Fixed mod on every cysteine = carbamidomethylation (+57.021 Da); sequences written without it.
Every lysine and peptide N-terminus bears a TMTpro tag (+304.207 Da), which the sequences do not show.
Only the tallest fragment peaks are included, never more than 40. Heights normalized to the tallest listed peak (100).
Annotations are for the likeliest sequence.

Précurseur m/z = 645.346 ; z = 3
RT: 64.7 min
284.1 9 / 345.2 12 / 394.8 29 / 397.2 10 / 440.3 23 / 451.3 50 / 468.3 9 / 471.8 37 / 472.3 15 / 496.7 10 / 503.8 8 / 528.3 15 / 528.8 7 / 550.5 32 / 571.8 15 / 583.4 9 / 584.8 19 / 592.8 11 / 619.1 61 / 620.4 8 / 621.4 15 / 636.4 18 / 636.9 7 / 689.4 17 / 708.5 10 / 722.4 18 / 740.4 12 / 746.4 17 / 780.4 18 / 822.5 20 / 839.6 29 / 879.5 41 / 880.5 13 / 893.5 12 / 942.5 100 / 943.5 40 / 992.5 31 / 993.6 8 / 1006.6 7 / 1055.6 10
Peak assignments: y5 at 583.4; y6 +Y at 746.4; y8 +PV at 942.5; y8++ at 471.8; y9 +L at 1055.6; y9++ at 528.3; b5 at 780.4; b6 +V at 879.5; b7 +L at 992.5; b7++ at 496.7; y8 M+1 at 943.5; b7 M+1 at 993.6
Peptide candidates:
- GSNGCVLPVYASHLR (prob. 0.99)
Modifications: only the fixed ones
Explained intensity: 40%
From protein: Regulatory protein (KY5_5875c, A0A291QHH1)
Location: 225-239
Observed mass: 1933.016 Da
Residues the ladder does not order: G1-C5, P8-V9, A11-R15

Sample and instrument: Biological source: Streptomyces formicae. Conditions of this sample: material: whole-cell biomass; medium: SFM agar; time: 5 days growth. Enzyme: trypsin. Instrument: Orbitrap Eclipse; fragmentation: CID. Expect fragment mass errors of up to 0.5 m/z.